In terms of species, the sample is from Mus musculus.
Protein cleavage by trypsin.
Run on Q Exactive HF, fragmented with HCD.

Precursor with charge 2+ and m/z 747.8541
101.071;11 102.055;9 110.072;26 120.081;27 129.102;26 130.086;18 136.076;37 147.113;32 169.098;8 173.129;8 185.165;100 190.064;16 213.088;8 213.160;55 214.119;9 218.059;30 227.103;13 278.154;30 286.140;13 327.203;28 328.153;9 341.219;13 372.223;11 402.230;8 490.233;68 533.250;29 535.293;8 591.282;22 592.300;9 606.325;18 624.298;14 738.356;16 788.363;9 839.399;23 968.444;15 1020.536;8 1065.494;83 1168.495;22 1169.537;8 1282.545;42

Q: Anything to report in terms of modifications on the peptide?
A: Negative.

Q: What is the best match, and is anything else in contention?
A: LVNCPETFTPDMK
Confidence in the match: 0.99
Could also be: nothing close

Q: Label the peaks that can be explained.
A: 102.06 [E immonium], 120.08 [F immonium], 129.10 [y1-18], 130.09 [y1-17], 147.11 [y1], 185.17 [a2], 190.06 [internal NC-28], 213.09 [internal PD], 213.16 [b2], 214.12 [internal VN], 218.06 [internal NC], 227.10 [internal PE], 278.15 [y2], 327.20 [b3], 328.15 [internal PET], 490.23 [y4], 533.25 [y9^2+], 591.28 [y5], 738.36 [y6], 839.40 [y7], 968.44 [y8], 1065.49 [y9], 1168.50 [y10], 1282.55 [y11]

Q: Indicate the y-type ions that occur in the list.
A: y1, y2, y4, y5, y6, y7, y8, y9, y10 and y11.

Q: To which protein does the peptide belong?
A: Pyruvate dehydrogenase phosphatase regulatory subunit, mitochondrial (Pdpr, Q7TSQ8), residues 353 to 365.

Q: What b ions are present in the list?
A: b2 and b3.

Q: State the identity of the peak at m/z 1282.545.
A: m/z 1282.545, ion y11, the last 11 residues (NCPETFTPDMK), charge 1+.